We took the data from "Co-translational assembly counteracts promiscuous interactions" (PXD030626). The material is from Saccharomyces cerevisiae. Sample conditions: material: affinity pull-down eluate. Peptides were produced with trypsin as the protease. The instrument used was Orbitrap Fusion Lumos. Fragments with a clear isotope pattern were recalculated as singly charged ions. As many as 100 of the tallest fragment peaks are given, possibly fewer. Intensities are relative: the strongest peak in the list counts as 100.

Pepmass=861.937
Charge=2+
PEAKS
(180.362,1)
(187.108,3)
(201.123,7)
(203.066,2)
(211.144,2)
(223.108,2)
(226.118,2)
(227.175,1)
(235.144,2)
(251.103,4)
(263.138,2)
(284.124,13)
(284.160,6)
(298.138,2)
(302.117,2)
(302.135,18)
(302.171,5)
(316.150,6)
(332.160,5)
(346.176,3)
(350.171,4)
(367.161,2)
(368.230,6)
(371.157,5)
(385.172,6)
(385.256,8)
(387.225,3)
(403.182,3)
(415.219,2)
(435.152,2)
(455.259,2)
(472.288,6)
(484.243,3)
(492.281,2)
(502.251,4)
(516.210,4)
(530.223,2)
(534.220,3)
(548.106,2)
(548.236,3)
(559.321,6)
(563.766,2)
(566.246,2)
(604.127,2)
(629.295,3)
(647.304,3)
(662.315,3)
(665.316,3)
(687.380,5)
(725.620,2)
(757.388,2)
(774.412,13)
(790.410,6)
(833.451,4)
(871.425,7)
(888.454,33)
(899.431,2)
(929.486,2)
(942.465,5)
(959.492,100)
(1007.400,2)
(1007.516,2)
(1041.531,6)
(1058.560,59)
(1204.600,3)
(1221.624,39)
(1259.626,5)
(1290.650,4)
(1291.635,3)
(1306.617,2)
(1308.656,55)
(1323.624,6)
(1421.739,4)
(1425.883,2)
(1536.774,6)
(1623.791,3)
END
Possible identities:
#1 VSDLSYVANSQSSPLR, almost certain
PTMs: none | Formula: C73H119N21O27 | Monoisotopic mass: 1721.8584 Da | Bond coverage: 13 of 15 | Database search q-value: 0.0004 | Protein's organism: Saccharomyces cerevisiae | Measured neutral mass: 1721.859 Da | Order not shown by the fragments: P14-R16
Peak identities:
385.256 y3 +PLR
472.288 y4 +S
559.321 y5 +S
687.380 y6 +Q
774.412 y7 +S
888.454 y8 +N
959.492 y9 +A
1058.560 y10 +V
1221.624 y11 +Y
1308.656 y12 +S
1421.739 y13 +L
1536.774 y14 +D
1623.791 y15 +S
187.108 b2 +VS
302.135 b3 +D
415.219 b4 +L
502.251 b5 +S
665.316 b6 +Y
368.230 y3-NH3
455.259 y4-NH3
757.388 y7-NH3
871.425 y8-NH3
942.465 y9-NH3
1041.531 y10-NH3
1204.600 y11-NH3
1290.650 y12-H2O
1291.635 y12-NH3
284.124 b3-H2O
484.243 b5-H2O
647.304 b6-H2O
387.225 a4
201.123 internal LS
203.066 internal SD
211.144 internal PL
223.108 internal SY-CO
235.144 internal YV-CO
251.103 internal SY
263.138 internal YV
298.138 internal SDL-H2O
316.150 internal SDL
332.160 internal SYV-H2O
350.171 internal SYV
403.182 internal SDLS